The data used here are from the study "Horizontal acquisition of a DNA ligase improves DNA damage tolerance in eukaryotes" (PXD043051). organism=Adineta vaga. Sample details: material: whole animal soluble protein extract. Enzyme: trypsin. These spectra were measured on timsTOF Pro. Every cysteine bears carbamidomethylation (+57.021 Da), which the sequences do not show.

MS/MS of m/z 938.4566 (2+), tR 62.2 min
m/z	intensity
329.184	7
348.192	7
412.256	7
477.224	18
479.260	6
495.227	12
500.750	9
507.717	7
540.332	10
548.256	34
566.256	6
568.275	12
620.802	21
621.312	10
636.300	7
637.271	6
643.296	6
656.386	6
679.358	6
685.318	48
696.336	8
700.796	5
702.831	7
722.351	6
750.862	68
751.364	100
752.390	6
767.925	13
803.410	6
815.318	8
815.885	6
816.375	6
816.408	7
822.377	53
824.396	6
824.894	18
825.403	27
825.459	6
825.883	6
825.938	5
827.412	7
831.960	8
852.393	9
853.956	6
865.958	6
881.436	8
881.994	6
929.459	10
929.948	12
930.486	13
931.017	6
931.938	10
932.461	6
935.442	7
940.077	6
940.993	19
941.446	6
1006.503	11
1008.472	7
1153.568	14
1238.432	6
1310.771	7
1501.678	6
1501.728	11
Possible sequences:
1. DLFPYSFAIHHAGMNR | 99%
Chemical formula: C86H122N24O22S
Bonds covered: 10 of 15
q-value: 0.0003
Order not fixed by the main ion series: D1-L2, P4-Y5, G13-R16
Assigned peaks:
348.192	a3
477.224	y4
495.227	internal FPYS
548.256	y5
620.802	y11(2+)
636.300	b5
685.318	y6
750.862	y13(2+)
751.364	y13(2+) iso1
815.885	y14-NH3(2+)
822.377	y7
824.396	y14(2+)
852.393	b7-H2O
929.459	parent-H2O(2+)
929.948	parent-NH3(2+)
941.446	b8
1006.503	y9
1153.568	y10